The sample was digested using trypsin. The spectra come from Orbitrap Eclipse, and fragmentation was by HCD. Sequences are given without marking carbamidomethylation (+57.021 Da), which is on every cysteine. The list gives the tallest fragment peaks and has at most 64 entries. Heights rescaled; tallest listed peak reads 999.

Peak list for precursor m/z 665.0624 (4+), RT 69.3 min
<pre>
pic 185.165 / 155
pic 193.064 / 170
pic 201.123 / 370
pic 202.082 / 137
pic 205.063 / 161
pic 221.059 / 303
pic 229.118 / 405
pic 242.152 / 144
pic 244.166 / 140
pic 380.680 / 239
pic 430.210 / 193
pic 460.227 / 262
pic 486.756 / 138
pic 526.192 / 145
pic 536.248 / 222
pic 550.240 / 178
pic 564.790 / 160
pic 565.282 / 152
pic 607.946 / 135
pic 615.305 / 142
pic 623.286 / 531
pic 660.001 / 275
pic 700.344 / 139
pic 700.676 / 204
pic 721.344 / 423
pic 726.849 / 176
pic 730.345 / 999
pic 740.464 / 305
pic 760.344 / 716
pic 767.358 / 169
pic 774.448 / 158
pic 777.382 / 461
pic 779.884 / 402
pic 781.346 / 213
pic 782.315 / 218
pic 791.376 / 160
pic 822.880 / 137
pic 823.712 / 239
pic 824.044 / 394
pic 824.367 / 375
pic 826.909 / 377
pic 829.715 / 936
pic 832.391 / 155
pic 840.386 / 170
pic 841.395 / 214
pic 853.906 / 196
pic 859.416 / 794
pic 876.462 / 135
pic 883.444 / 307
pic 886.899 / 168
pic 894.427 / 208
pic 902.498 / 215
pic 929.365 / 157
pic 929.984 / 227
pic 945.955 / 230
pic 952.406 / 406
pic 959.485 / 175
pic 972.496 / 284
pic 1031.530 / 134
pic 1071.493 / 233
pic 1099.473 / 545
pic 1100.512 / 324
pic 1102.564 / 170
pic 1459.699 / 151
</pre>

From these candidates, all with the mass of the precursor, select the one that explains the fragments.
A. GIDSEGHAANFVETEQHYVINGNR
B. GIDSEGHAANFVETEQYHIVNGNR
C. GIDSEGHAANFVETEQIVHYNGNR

C, that is, GIDSEGHAANFVETEQIVHYNGNR. Counting the matched b and y ions gives 14 for A, 14 for B and 19 for C.

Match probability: 99%
What each peak is: y4 = 460.23 | y5 = 623.29 | y6 = 760.34 | y6 2+ = 380.68 | y7 = 859.42 | y7 2+ = 430.21 | y8 = 972.50 | y8 2+ = 486.76 | y10 2+ = 615.31 | y12 = 1459.70 | y12 2+ = 730.35 | y13 2+ = 779.88 | y16 2+ = 945.96 | y18 3+ = 700.34 | y21 3+ = 791.38 | y22 3+ = 829.72 | b10 = 952.41 | b11 = 1099.47 | b11 2+ = 550.24 | y12-H2O 2+ = 721.34 | int ID-CO = 201.12 | int ID = 229.12 | int QI = 242.15 | y18 3+ isotope = 700.68